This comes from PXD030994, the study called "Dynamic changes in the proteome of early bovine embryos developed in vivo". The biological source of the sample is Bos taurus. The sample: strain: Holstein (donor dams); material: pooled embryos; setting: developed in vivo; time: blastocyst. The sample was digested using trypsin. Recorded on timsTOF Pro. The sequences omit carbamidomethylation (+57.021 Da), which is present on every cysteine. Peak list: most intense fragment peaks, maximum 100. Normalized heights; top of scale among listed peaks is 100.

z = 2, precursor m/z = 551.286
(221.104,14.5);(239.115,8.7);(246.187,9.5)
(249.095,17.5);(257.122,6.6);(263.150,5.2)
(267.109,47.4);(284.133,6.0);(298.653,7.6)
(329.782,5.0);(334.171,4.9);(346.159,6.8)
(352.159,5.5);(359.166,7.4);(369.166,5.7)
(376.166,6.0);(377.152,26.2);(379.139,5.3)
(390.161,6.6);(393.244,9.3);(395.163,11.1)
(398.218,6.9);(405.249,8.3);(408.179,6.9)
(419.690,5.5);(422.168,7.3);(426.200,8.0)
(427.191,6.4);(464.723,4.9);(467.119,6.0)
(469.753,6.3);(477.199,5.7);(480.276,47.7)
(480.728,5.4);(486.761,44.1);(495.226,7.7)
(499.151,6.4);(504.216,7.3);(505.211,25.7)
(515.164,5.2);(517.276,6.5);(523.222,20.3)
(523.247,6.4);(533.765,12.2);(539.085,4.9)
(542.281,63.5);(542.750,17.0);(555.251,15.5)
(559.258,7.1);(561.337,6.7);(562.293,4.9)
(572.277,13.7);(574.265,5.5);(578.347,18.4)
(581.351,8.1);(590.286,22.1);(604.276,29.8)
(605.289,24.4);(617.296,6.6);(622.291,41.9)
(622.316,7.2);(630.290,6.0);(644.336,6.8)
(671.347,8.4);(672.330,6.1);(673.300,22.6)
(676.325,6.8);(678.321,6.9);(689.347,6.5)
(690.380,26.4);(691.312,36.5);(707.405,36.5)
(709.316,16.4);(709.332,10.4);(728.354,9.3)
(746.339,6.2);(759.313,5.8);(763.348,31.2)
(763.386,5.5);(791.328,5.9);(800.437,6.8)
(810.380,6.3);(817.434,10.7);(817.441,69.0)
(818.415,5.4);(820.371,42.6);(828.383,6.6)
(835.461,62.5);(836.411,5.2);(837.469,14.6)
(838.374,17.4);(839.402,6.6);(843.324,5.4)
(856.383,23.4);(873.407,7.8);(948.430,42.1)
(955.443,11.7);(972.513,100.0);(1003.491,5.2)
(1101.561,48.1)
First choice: EHQQVSFVK
Confidence: 99%
Formula: C49H76N14O15
Calculated mass: 1100.5615 Da
Bond coverage: 8 of 8
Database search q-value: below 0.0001
Protein: Glutaredoxin-3 (GLRX3, Q58DA7)
Residues: 58-66
Species: Bos taurus
Neutral mass: 1100.557 Da
Residues whose order the peaks leave open: none
Marked peaks:
a2 239.115
b2-18 249.095
int QQ 257.122
b2 267.109
int VSF 334.171
b6-18^2 346.159
b3-18 377.152
y3 393.244
b3 395.163
b7-18^2 419.690
y4 480.276
y8^2 486.761
a4 495.226
b4-18 505.211
b4 523.222
precursor-18^2 542.281
y5-18 561.337
b5-18 604.276
b5 622.291
y6-17 690.380
b6-18 691.312
y6 707.405
b6 709.332
y7-18 817.441
y7 835.461
b7-18 838.374
b7 856.383
b8 955.443
y8 972.513
precursor 1101.561